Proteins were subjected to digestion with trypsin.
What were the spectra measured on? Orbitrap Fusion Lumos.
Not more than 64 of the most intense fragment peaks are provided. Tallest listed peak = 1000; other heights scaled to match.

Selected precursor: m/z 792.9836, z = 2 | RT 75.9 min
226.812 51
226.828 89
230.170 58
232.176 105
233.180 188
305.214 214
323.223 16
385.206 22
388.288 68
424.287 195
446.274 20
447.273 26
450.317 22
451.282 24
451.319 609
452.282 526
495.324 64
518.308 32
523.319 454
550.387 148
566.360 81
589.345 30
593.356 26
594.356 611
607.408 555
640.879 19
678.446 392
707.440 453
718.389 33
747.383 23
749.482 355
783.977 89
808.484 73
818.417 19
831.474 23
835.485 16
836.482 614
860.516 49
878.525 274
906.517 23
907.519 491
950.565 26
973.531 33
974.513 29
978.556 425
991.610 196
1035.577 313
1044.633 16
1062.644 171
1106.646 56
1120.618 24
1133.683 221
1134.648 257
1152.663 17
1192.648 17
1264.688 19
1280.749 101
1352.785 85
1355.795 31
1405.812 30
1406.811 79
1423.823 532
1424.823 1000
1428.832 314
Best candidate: [TMTpro]-FAALEAAGVK[TMTpro] (0.99)
Modified residues: a TMTpro tag on the N-terminus and a TMTpro tag on K10 | Molecular formula: C61[13C]14H123N13[15N]4O19 | Monoisotopic mass: 1583.9532 Da | Bond coverage: 9 of 9 | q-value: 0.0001
Peak annotations:
226.812 51 = none
226.828 89 = none
230.170 58 = none
232.176 105 = none
233.180 188 = none
305.214 214 = cleaved tag
323.223 16 = none
385.206 22 = int(AALE)
388.288 68 = none
424.287 195 = a1
446.274 20 = none
447.273 26 = none
450.317 22 = none
451.282 24 = none
451.319 609 = y1
452.282 526 = b1
495.324 64 = a2
518.308 32 = none
523.319 454 = b2
550.387 148 = y2
566.360 81 = a3
589.345 30 = none
593.356 26 = none
594.356 611 = b3
607.408 555 = y3
640.879 19 = none
678.446 392 = y4
707.440 453 = b4
718.389 33 = none
747.383 23 = none
749.482 355 = y5
783.977 89 = precursor-18^2
808.484 73 = a5
818.417 19 = none
831.474 23 = none
835.485 16 = none
836.482 614 = b5
860.516 49 = y6-18
878.525 274 = y6
906.517 23 = none
907.519 491 = b6
950.565 26 = a7
973.531 33 = none
974.513 29 = none
978.556 425 = b7
991.610 196 = y7
1035.577 313 = b8
1044.633 16 = y8-18
1062.644 171 = y8
1106.646 56 = a9
1120.618 24 = none
1133.683 221 = y9
1134.648 257 = b9
1152.663 17 = none
1192.648 17 = none
1264.688 19 = none
1280.749 101 = none
1352.785 85 = none
1355.795 31 = none
1405.812 30 = none
1406.811 79 = none
1423.823 532 = none
1424.823 1000 = none
1428.832 314 = none